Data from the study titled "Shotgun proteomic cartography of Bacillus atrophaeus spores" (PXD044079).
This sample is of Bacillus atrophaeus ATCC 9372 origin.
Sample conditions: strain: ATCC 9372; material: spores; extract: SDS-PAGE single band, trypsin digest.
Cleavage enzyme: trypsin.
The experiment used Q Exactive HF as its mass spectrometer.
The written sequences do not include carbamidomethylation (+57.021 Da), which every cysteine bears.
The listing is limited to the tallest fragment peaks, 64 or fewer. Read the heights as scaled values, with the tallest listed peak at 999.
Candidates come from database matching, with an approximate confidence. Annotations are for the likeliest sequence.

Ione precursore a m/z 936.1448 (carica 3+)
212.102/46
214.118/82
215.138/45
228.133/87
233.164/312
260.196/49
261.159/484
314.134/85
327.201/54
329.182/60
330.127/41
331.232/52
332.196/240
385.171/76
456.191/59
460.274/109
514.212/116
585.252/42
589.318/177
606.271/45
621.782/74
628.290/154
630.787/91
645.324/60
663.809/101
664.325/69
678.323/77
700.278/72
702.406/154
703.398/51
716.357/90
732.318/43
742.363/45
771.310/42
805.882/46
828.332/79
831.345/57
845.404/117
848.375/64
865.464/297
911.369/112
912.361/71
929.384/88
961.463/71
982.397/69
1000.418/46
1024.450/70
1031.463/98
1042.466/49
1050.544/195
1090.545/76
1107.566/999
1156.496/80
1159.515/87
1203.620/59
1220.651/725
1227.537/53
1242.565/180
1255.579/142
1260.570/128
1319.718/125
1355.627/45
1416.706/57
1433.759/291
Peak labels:
m/z 260.196: y2
m/z 331.232: y3
m/z 460.274: y4
m/z 589.318: y5
m/z 702.406: y6
m/z 865.464: y7
m/z 1050.544: y9
m/z 1107.566: y10
m/z 1220.651: y11
m/z 1319.718: y12
m/z 1433.759: y13
m/z 261.159: b2
m/z 332.196: b3
m/z 645.324: b6
m/z 716.357: b7
m/z 845.404: b8
m/z 1031.463: b10
m/z 1159.515: b11
m/z 1260.570: b12
m/z 1090.545: y10-NH3
m/z 1203.620: y11-NH3
m/z 1242.565: b12-H2O
m/z 233.164: a2
m/z 214.118: internal-NV
m/z 215.138: internal-TI
m/z 228.133: internal-IN
m/z 314.134: internal-PTD
m/z 327.201: internal-INV
m/z 329.182: internal-TIN
m/z 330.127: internal-EEA
m/z 385.171: internal-APTD
m/z 514.212: internal-PTDAE
Putative IDs:
- IFAPTDAEGEQTINVIGNAYIEEAIK 99%
Modified residues: none | Elemental formula: C125H196N30O43 | Calculated monoisotopic mass: 2805.4073 Da | Matched intensity: 72% | Protein: DNA-directed RNA polymerase subunit beta (rpoB, A0ABM5M3Q1) | Residues: 349-374 | Measured neutral mass: 2805.413 Da | Residues the ladder does not order: I1-F2, P4-D6, G9-E10, N18-A19, I25-K26